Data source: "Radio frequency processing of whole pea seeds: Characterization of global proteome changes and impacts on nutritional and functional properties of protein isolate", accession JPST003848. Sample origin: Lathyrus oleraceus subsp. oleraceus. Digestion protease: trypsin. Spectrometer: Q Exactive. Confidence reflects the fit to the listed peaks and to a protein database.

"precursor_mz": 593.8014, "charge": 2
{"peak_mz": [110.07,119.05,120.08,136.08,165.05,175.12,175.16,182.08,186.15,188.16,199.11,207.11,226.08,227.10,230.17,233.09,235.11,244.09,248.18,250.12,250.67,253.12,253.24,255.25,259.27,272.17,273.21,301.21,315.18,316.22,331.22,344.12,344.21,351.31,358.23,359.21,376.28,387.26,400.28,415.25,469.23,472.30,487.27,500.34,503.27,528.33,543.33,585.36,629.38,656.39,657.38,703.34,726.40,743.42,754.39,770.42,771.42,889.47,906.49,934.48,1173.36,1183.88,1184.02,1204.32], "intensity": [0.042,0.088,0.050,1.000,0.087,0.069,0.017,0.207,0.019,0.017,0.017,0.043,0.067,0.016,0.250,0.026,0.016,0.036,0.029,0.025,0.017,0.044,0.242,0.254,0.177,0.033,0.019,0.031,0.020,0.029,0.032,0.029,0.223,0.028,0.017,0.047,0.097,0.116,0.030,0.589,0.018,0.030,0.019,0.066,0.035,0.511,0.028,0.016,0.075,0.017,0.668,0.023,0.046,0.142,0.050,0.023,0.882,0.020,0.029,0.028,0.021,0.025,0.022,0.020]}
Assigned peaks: 136.08 = Imm-Y, 182.08 = y1, 226.08 = int EN-H2O, 230.17 = whole tag, 235.11 = y2-H2O, 244.09 = int EN, 253.12 = y2, 316.22 = a1, 344.21 = b1, 387.26 = a2, 415.25 = b2, 500.34 = a3, 528.33 = b3, 629.38 = a4, 657.38 = b4, 743.42 = a5, 754.39 = b5-NH3, 771.42 = b5, 906.49 = a6, 934.48 = b6
Match: (+229.16)-NALENYAY, probability 0.99
Modifications: a TMT 6/10/11-plex tag on the N-terminus; Chemical formula: C51[13C]4H80N11[15N]O17; Calculated mass: 1185.5869 Da; Precursor mass error: +1.1 ppm; Explained intensity: 72%; Backbone bonds with an ion: 7 of 7; Measured neutral mass: 1185.588 Da; Order not shown by the fragments: none